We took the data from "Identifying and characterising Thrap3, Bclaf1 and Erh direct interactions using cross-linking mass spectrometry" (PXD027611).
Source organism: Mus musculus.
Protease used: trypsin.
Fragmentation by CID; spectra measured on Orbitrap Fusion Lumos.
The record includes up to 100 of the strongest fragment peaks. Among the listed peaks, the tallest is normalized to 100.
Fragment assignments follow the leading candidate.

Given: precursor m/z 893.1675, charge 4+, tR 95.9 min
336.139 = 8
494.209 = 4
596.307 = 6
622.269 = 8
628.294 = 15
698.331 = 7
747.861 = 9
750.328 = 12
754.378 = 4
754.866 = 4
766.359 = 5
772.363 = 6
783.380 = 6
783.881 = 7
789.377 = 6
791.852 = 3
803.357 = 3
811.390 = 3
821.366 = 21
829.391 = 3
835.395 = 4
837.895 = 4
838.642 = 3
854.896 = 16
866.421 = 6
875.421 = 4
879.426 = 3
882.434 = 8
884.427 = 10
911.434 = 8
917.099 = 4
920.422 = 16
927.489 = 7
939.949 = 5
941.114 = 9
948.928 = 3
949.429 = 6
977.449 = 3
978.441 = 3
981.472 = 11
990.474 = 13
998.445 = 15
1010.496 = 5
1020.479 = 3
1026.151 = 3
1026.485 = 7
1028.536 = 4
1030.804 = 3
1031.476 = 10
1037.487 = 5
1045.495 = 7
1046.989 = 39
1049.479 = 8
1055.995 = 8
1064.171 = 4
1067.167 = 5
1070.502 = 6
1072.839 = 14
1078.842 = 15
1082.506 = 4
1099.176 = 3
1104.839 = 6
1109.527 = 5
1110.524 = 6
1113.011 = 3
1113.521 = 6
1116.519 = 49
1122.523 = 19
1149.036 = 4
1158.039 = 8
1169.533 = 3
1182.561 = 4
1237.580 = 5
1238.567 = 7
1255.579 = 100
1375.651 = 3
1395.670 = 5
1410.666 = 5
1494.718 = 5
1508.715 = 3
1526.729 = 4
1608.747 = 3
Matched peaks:
336.14,y2+
494.21,y4+
622.27,y5+
750.33,y6+
821.37,y7+
1049.48,y9+
596.31,b7+
754.38,b9+
882.43,b10+
1010.50,b11+
1255.58,b13+
803.36,y7-H2O+
1031.48,y9-H2O+
1237.58,b13-H2O+
Top candidate: VSAPPGSSAQQNMPPQMMGGPIQASAEVAQQGTMW, 0.90
Mods: none; Formula: C150H237N43O50S4; Explained intensity: 29%; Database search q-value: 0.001; From protein: AT-rich interactive domain-containing protein 1A (Arid1a, A2BH40); Residues: 1465-1499; Species: Mus musculus; Order taken from the database: V1-S7, S8-A9, N12-M13, P14-A26, E27-V28, G32-T33, M34-W35